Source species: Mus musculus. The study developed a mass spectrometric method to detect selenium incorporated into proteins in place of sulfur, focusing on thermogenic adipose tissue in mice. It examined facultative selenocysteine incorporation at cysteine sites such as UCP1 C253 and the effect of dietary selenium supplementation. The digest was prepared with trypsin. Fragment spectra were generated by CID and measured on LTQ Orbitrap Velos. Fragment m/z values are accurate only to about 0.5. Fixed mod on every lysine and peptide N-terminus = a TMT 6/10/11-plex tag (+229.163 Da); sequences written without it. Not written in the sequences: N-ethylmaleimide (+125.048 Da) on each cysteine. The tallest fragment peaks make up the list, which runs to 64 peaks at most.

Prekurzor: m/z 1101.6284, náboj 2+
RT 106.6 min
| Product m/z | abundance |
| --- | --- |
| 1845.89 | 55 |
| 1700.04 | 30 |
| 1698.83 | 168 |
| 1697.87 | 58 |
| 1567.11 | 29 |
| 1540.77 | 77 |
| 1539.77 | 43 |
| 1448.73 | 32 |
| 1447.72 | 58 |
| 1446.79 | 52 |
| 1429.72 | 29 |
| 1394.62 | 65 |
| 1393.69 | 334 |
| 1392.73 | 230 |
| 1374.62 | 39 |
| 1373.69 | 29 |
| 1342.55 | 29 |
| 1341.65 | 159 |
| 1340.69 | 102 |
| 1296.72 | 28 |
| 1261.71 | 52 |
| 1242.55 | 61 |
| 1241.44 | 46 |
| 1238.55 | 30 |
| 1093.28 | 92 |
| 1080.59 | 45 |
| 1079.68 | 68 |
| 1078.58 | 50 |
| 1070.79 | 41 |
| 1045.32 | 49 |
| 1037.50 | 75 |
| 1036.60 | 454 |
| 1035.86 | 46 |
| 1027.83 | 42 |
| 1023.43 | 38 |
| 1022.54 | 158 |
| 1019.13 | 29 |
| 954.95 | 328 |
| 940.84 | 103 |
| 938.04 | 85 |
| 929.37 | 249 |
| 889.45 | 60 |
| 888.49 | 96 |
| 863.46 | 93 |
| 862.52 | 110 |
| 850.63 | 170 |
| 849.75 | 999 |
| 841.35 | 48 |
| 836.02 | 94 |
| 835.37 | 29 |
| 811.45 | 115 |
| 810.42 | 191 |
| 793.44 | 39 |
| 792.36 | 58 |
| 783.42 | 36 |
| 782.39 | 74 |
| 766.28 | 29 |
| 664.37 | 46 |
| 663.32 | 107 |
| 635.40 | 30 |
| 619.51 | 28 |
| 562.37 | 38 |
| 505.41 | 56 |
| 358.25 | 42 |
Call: QFGTFPGNYVKPLYL (98%)
PTMs: only the fixed ones
Calculated mass: 2201.2291 Da
Explained intensity: 41%
Backbone bonds with an ion: 8 of 14
From protein: Sorbin and SH3 domain-containing protein 1 (Sorbs1, Q62417)
Protein positions: 1276-1290
Protein's organism: Mus musculus
Measured neutral mass: 2201.242 Da
Order not fixed by the main ion series: F2-G3, P6-N8, K11-L13, Y14-L15
Assignments: 358.25 b1+, 562.37 b3+, 635.40 a4+, 663.32 b4+, 664.37 b4+ isotope, 782.39 a5+, 792.36 b5-H2O+, 810.42 b5+, 811.45 b5+ isotope, 849.75 y13++ or b11++, 862.52 y5+, 954.95 b13++, 1078.58 b8+, 1241.44 b9+, 1340.69 b10+, 1392.73 y10+, 1539.77 y11+